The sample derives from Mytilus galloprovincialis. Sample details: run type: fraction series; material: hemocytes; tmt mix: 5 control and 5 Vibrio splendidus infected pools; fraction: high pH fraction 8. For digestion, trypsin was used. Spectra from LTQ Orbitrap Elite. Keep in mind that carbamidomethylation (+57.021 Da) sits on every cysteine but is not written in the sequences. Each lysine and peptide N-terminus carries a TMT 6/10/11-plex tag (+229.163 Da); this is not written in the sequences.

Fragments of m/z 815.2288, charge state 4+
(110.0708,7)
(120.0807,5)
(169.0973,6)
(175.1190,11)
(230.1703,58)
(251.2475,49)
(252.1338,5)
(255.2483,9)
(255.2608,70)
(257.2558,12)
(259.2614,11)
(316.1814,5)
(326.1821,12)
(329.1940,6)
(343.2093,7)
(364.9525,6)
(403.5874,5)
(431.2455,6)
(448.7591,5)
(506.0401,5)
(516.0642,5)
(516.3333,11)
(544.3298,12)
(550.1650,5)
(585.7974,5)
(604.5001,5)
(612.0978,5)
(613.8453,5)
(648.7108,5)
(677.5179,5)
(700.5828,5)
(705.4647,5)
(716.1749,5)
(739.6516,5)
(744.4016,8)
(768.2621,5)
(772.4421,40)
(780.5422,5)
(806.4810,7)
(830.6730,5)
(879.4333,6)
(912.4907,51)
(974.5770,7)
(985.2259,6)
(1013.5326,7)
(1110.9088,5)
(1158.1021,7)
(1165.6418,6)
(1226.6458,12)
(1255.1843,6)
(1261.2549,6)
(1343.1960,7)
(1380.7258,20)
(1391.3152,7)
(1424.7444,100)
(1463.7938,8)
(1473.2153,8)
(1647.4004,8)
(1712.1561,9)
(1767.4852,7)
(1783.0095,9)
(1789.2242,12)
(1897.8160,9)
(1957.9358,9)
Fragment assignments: 175.1190 (y1 +R); 343.2093 (y3 +PA); 744.4016 (y7); 912.4907 (y9 +PA); 1013.5326 (y10 +T); 1226.6458 (y13 +AAA); 1424.7444 (y15 +PT); 431.2455 (b2 +SN); 544.3298 (b3 +I); 772.4421 (b5 +LD); 326.1821 (y3-NH3); 516.3333 (a3); 705.4647 (int. KPIH); 110.0708 (Imm-H); 230.1703 (cleaved tag)
Proposed sequence: SNILDKPIHKPTAAATPATQATPAR
Match confidence: 90%
Formula: C136[13C]12H248N37[15N]3O41; Error: -0.1 ppm; Bonds covered: 10 of 24; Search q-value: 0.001; From protein: Coronin-1B/1C/6 (MGAL_10B050757, A0A8B6EMU2); Precursor neutral mass: 3256.886 Da; Order not shown by the fragments: S1-N2, L4-D5, K6-K10, P11-T12, P17-A18, T19-T22, P23-A24